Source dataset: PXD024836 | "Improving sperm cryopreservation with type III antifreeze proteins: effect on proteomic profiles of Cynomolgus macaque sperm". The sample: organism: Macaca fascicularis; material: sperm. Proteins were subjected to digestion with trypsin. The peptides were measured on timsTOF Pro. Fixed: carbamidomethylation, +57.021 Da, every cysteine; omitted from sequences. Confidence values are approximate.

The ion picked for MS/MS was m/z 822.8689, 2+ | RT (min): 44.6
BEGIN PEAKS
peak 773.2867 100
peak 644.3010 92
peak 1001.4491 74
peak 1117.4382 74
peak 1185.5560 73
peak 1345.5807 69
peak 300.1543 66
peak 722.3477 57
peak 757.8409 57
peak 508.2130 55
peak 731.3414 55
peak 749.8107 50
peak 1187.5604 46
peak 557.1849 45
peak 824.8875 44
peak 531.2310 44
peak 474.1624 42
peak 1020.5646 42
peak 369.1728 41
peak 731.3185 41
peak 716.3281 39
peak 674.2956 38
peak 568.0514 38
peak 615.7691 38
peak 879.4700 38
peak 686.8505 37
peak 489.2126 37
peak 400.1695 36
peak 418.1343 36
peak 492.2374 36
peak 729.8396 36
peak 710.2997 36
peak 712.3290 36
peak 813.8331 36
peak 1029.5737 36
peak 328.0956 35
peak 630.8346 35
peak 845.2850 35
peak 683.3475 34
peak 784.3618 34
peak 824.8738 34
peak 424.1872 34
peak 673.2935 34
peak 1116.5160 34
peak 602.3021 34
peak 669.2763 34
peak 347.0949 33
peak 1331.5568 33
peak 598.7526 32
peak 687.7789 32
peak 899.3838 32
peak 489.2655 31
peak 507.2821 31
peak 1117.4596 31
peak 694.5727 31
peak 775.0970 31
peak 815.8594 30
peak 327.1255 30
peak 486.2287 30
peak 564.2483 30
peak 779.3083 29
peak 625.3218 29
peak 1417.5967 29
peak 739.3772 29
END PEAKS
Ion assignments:
- b3, 300.1543
- PYQP internal, 486.2287
- b5, 531.2310
- b6, 644.3010
- y11^2, 673.2935
- y12^2, 729.8396
- b7, 731.3414
- y8, 1001.4491
- y10, 1185.5560
- y11, 1345.5807
Top candidate: DAICAISCHPYQPL
Match probability: 0.50